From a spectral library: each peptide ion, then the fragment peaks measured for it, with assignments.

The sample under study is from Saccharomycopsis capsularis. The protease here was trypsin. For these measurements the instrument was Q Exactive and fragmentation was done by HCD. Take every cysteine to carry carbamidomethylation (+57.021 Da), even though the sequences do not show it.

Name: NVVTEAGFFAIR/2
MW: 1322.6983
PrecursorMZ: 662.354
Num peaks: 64
101.071 3
102.055 5 E immonium
110.071 14
120.080 23 F immonium
127.086 11
129.102 17
130.064 3
130.085 8
136.075 16
141.102 15
147.112 12
155.080 3
157.133 4 int(AI-CO)
159.091 5
167.080 3
169.096 16
171.148 4
173.128 6 int(VT-CO)
175.118 21 y1+
183.112 4 int(VT-H2O)
183.148 3
185.092 3
185.128 4 int(AI)
185.164 36
186.123 100 a2+
187.143 5
199.179 3
201.087 3 int(EA)
201.122 11 int(VT)
211.144 3
213.159 16
214.117 58 b2+
215.139 4
221.128 3
226.081 4
226.117 3
227.101 3
229.117 5
231.095 3 int(TE)
244.165 13
254.149 5
271.176 3 y2-NH3+
278.112 7
285.134 3
288.202 4 y2+
295.176 3 b3-H2O+
296.159 3 b3-NH3+
302.134 3 int(TEA)
312.152 3
313.186 19 b3+
314.170 3
357.248 3
414.235 3 b4+
441.173 4
506.306 3 y4+
591.268 3
625.286 3
653.380 3 y5+
710.395 18 y6+
781.431 20 y7+
910.477 13 y8+
1011.518 40 y9+
1110.587 34 y10+
1166.774 3
Probability: 99%

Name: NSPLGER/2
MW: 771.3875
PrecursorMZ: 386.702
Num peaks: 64
102.056 8 E immonium
110.071 30
112.087 7 R-NH3 immonium
115.050 20
115.087 11
116.071 11
120.081 7
129.066 22
129.102 28
130.050 7
130.086 13
136.075 9
139.050 6
143.118 10 int(LG-CO)
147.076 8
147.113 18
156.077 11
157.061 45
157.097 8
158.092 9 y1-NH3+
159.076 6
167.082 18
171.112 7 int(LG)
173.128 7
174.087 61 a2+
175.119 51 y1+
181.096 9
183.149 36 int(PL-CO)
185.165 25
195.075 13
199.107 8
202.082 24 b2+
202.109 8
209.092 9
211.144 13 int(PL)
226.119 5
227.102 9
237.087 6
244.129 18
244.165 6
245.112 13
246.181 6
254.114 6
269.124 5
272.172 6
286.164 55 y5++
297.120 7
315.129 12
326.145 5
344.154 7 y3-NH3+
348.670 5
355.185 13
361.182 69 y3+
399.235 6
457.241 6 y4-NH3+
474.266 66 y4+
500.279 11
528.273 19
547.315 5
554.292 10 y5-NH3+
560.304 12
571.319 100 y5+
668.333 8
673.389 9
Probability: 95%

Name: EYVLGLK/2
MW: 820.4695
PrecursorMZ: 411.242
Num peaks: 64
101.071 4
102.055 10 a1+
103.054 4
109.039 4
110.071 21
119.049 4
120.080 58
129.102 70 y1-H2O+
130.065 5
130.086 63 y1-NH3+
132.102 3
136.075 72 Y immonium
141.101 5
143.117 29 int(LG-CO)
147.112 100 y1+
153.065 4
158.092 9
159.091 8
169.096 4
170.060 4
171.112 13 int(LG)
171.148 79
173.127 18
175.118 32
184.072 4
185.164 20 int(VL-CO)
186.123 5
187.144 4
190.096 3
191.117 4
199.143 21
201.123 6
202.085 11
203.101 3
213.159 13 int(VL)
219.111 3
220.095 5
229.117 7
235.143 5
242.185 5 y2-H2O+
247.106 72
260.196 23 y2+
265.117 34 a2+
270.180 20 int(VLG)
272.102 8
275.102 10 b2-H2O+
282.180 5
293.112 4 b2+
294.181 4
300.096 3
300.154 5
305.159 8
317.217 97 y3+
346.175 15
355.269 8
374.169 14 b3-H2O+
393.223 39
430.300 74 y4+
508.248 19
525.183 4
529.368 40 y5+
595.315 3
621.332 32
720.397 6
Probability: 98%

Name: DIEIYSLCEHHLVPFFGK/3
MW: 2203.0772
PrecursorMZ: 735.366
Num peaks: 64
102.055 5 E immonium
110.071 7 H immonium
120.081 16 F immonium
129.102 15 y1-H2O+
130.086 6 y1-NH3+
136.075 18 Y immonium
141.102 7
143.118 2
147.113 10 y1+
156.102 6
157.097 3
157.133 4
159.091 5
171.112 4
173.128 2
183.112 6
185.128 7
186.123 4 y2-H2O+
197.128 6 int(VP)
201.123 100 a2+
204.134 12 y2+
215.139 11 int(IE-CO)
217.133 8 int(PF-CO)
223.108 3
225.159 5
228.134 2
229.118 38 b2+
242.150 8
243.134 3 int(IE)
245.128 9 int(PF)
249.160 2
270.181 9
310.176 3
313.222 4
341.218 9
346.177 2
351.202 17 y3+
358.160 22 b3+
392.195 4 int(PFF)
426.305 2
457.248 4
498.268 3 y4+
595.322 33 y5+
673.323 2
686.330 2
694.386 3 y6+
760.352 5
785.886 4 y13++
831.386 5
867.417 3 y14++
867.932 5
868.419 4
902.426 7
944.526 3 y8+
976.470 4
977.461 2
979.974 2 y16-NH3++
1017.447 12
1040.446 2
1130.531 6
1139.528 5
1201.572 6
1202.552 3
1252.606 2
Probability: 99%